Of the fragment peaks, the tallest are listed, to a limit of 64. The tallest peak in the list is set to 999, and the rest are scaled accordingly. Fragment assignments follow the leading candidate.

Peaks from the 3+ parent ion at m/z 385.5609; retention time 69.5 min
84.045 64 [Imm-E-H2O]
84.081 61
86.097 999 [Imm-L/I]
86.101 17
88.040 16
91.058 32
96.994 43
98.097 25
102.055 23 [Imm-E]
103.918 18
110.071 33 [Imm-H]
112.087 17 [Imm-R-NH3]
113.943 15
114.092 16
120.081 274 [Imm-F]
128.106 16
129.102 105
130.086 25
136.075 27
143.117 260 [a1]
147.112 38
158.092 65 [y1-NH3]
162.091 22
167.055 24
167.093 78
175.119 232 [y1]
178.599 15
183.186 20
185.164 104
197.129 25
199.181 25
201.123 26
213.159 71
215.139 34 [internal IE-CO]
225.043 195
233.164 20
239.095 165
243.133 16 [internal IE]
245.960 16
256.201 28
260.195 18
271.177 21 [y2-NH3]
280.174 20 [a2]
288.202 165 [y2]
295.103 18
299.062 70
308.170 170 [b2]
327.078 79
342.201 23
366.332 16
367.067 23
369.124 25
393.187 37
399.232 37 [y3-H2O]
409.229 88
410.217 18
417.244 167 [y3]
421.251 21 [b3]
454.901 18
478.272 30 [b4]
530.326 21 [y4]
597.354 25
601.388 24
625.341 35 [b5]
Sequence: [+57.0215]-LHLGFIEIR
Estimated probability: 50%
Alternative assignments: LH[+57.0215]LGFIEIR - 20%; another sequence or form - 30%
Positional isomers that this scan does not fully resolve.
Precursor neutral mass: 1153.661 Da

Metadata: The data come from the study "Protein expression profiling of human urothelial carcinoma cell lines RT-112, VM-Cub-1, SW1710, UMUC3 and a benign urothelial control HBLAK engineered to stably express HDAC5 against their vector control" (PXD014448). The sample was sourced from Homo sapiens. The sample: strain: UM-UC-3; material: cultured cells; genotype: empty vector control; health: urothelial carcinoma; medium: DMEM GlutaMAX with 10% fetal calf serum. Protein digestion was performed with trypsin. Mass spectrometer Q Exactive, fragmentation HCD.